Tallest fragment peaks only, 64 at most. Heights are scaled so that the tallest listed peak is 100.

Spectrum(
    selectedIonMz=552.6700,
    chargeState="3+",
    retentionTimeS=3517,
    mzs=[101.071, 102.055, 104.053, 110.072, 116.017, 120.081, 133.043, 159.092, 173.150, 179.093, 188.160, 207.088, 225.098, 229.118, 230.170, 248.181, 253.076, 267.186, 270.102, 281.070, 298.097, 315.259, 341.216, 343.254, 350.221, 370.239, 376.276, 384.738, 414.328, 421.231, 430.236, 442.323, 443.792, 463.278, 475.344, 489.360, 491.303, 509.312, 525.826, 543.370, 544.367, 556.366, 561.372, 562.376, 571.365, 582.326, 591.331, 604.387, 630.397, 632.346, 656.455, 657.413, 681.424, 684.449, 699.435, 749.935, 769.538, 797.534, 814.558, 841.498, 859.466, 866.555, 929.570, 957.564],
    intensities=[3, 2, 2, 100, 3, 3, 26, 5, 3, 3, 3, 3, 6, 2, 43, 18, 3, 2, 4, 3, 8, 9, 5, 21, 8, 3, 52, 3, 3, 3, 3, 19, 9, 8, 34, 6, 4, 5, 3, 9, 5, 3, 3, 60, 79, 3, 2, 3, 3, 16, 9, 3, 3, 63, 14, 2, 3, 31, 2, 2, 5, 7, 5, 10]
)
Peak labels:
376.276 y1 +K(tmt)
475.344 y2 +V
562.376 y3 +S
699.435 y4 +H
350.221 y4++
859.466 y5 +C(cam)
430.236 y5++
343.254 b1 +(tmt)-L
442.323 b2 +V
571.365 b3 +E
684.449 b4 +L
797.534 b5 +L
957.564 b6 +C(cam)
591.331 b8++ +HS
544.367 y3-H2O
681.424 y4-H2O
341.216 y4-H2O++
421.231 y5-H2O++
582.326 b8-H2O++
315.259 a1
414.328 a2
543.370 a3
656.455 a4
769.538 a5
929.570 a6
207.088 int. HS-H2O
225.098 int. HS
229.118 int. VE
270.102 int. C(cam)H-CO
298.097 int. C(cam)H
102.055 E immonium
110.072 H immonium
133.043 C(cam) immonium
230.170 intact tag
Matches:
1. (tmt)-LVELLC(cam)HSVK(tmt): firm, 99%
Mass error: +2.2 ppm
Intensity explained: 83%
Backbone bonds with an ion: 9 of 9
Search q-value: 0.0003
Protein match: Podocalyxin (Podxl, Q9R0M4)
Neutral mass: 1654.988 Da
Residues whose order the peaks leave open: none

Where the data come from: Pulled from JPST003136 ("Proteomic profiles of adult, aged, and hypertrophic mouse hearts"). The analysed material came from Mus musculus. Recorded for this sample: strain: C57BL/6J; material: heart left ventricle. The peptides come from proteins digested with trypsin. The mass spectrometer used was Q Exactive, with HCD as the fragmentation method.